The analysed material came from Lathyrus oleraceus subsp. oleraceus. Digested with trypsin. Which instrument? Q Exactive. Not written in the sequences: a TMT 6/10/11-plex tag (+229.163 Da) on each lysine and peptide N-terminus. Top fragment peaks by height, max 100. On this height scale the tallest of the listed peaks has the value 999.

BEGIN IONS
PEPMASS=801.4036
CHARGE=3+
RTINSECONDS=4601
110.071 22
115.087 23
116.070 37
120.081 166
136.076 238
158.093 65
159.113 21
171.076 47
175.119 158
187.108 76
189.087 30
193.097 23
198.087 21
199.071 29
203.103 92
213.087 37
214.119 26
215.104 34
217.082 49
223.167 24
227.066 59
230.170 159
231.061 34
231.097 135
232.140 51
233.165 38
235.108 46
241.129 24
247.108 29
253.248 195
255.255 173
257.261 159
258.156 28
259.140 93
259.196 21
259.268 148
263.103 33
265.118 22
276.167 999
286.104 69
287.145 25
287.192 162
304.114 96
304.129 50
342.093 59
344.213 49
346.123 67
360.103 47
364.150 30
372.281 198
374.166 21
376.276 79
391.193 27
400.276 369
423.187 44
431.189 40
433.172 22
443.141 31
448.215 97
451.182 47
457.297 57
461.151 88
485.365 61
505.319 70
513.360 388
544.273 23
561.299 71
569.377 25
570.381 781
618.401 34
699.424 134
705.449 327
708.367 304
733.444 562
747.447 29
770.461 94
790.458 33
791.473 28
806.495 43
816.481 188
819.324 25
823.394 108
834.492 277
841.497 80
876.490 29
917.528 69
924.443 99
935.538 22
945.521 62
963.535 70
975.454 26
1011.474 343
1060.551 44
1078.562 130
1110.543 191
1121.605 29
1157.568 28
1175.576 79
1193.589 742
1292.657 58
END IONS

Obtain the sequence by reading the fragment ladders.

The precursor is at m/z 801.4036, its charge is 3+, and its neutral mass is 2401.189 Da.

Starting from water plus a proton (19.018), the y series reads from the C-terminus:
y1 175.119: +156.101 = R
y2 276.167: +101.048 = T
y3 391.193: +115.026 = D
y4 448.215: +57.022 = G
y5 561.299: +113.084 = L/I
y6 708.367: +147.068 = F
y7 823.394: +115.027 = D
y8 924.443: +101.049 = T
y9 1011.474: +87.031 = S
y10 1110.543: +99.069 = V
From the last y ion to the whole peptide (MH+): 1291.65 = a gap of unknown composition

Beginning at a proton (1.007), read the b ions from the N-terminus:
b1 287.192: +286.185 = G with the terminal +229.16
b2 400.276: +113.084 = L/I
b3 513.360: +113.084 = L/I
b4 570.381: +57.021 = G
b5 733.444: +163.063 = Y
b6 834.492: +101.048 = T
b7 963.535: +129.043 = E
b8 1078.562: +115.027 = D
b9 1193.589: +115.027 = D
b10 1292.657: +99.068 = V

Answer: the peptide is GILGYTEDDVVSTDFIGDTR, with calculated mass 2401.185 Da. These steps cannot tell L from I.

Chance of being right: 99%
Assigned peaks:
| m/z | ion |
|---|---|
| 120.081 | Imm-F |
| 136.076 | Imm-Y |
| 158.093 | y1-NH3 |
| 159.113 | int. VS-CO |
| 171.076 | int. ST-H2O |
| 175.119 | y1 |
| 187.108 | int. VS |
| 189.087 | int. ST |
| 199.071 | int. TD-H2O |
| 203.103 | int. TE-CO |
| 213.087 | int. TE-H2O |
| 215.104 | int. DV |
| 217.082 | int. TD |
| 230.170 | whole tag |
| 231.061 | int. DD |
| 231.097 | int. TE |
| 235.108 | int. DF-CO |
| 247.108 | int. YT-H2O |
| 258.156 | y2-H2O |
| 259.140 | y2-NH3 |
| 259.196 | a1 |
| 263.103 | int. DF |
| 265.118 | int. YT |
| 276.167 | y2 |
| 286.104 | int. STD-H2O |
| 287.192 | b1 |
| 304.114 | int. STD |
| 342.093 | int. EDD-H2O |
| 346.123 | int. TED |
| 360.103 | int. EDD |
| 364.150 | int. TDF |
| 372.281 | a2 |
| 374.166 | y3-NH3 |
| 391.193 | y3 |
| 400.276 | b2 |
| 431.189 | y4-NH3 |
| 448.215 | y4 |
| 451.182 | int. GYTE |
| 461.151 | int. TEDD |
| 485.365 | a3 |
| 513.360 | b3 |
| 544.273 | y5-NH3 |
| 561.299 | y5 |
| 570.381 | b4 |
| 705.449 | a5 |
| 708.367 | y6 |
| 733.444 | b5 |
| 806.495 | a6 |
| 816.481 | b6-H2O |
| 823.394 | y7 |
| 834.492 | b6 |
| 924.443 | y8 |
| 935.538 | a7 |
| 945.521 | b7-H2O |
| 963.535 | b7 |
| 1011.474 | y9 |
| 1060.551 | b8-H2O |
| 1078.562 | b8 |
| 1110.543 | y10 |
| 1175.576 | b9-H2O |
| 1193.589 | b9 |
| 1292.657 | b10 |